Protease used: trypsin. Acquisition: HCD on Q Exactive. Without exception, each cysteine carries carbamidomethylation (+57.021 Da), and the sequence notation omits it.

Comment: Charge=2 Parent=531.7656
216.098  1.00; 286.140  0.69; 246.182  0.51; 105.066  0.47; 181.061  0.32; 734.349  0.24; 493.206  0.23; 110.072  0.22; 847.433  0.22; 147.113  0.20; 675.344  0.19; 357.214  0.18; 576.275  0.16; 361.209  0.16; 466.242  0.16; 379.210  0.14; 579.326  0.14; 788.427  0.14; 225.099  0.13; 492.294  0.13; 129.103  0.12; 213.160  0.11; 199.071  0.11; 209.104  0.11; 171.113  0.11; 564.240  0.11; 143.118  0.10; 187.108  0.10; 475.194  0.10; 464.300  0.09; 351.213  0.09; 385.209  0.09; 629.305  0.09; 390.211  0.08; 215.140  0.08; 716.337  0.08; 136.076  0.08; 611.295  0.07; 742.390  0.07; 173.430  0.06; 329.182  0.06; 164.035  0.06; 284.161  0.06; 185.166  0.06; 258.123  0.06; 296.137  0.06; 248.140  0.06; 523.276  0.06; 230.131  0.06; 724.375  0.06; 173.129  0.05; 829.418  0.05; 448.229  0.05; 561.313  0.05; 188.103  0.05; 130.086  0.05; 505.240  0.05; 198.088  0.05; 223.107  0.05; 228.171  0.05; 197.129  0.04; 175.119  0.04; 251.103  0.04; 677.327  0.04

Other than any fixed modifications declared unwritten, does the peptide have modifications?
None to report.

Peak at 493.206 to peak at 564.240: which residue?
gap=71.034; residue=alanine (A); residue mass=71.037

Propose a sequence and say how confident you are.
SQLGLAHSYS, high

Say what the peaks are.
216.10: b2; 734.35: y7; 493.21: y4; 110.07: imm H; 847.43: y8; 379.21: int GLAH; 199.07: b2-NH3; 564.24: y5; 475.19: y4-H2O; 716.34: y7-H2O; 136.08: imm Y; 329.18: b3; 296.14: int AHS; 829.42: y8-H2O; 188.10: a2; 198.09: b2-H2O; 251.10: y2-H2O; 677.33: y6